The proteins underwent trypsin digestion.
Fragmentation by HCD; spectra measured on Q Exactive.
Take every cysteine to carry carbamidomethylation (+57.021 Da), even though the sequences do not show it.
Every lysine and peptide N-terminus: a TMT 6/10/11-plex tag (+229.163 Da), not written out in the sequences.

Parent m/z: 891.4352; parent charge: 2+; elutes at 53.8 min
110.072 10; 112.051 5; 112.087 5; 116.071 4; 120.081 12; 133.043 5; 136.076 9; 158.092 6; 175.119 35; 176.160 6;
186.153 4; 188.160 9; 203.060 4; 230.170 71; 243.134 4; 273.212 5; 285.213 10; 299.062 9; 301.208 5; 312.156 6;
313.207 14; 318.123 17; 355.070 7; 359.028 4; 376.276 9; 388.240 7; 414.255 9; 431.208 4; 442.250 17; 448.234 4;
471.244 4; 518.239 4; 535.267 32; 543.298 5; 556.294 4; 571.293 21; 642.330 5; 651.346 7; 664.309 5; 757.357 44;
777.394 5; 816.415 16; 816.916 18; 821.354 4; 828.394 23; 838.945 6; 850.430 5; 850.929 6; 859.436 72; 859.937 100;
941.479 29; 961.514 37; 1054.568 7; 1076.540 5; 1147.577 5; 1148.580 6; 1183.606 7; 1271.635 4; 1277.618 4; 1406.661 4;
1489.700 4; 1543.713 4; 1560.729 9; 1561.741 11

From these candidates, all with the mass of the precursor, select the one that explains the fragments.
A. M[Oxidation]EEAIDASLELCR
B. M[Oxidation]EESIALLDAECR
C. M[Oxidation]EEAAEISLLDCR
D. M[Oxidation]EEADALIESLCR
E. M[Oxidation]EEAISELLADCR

Option D, M[Oxidation]EEADALIESLCR. b and y ions with a match: 5 for A, 2 for B, 3 for C, 9 for D and 4 for E.

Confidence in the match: 0.99
Identified fragments: imm R-NH3 112.087, imm C(cam) 133.043, y1-NH3 158.092, y1 175.119, whole tag 230.170, y2-NH3 318.123, y3-NH3 431.208, b2-CH4SO 442.250, y3 448.234, y4-NH3 518.239, y4 535.267, b3-CH4SO 571.293, b4-CH4SO 642.330, y5 664.309, b5-CH4SO 757.357, y6 777.394, b5 821.354, b6-CH4SO 828.394, parent-CH4SO 2+ 859.436, parent-CH4SO 2+ isotope 859.937, b7-CH4SO 941.479, y8 961.514, b8-CH4SO 1054.568, y9 1076.540, y10 1147.577, y10 isotope 1148.580, b9-CH4SO 1183.606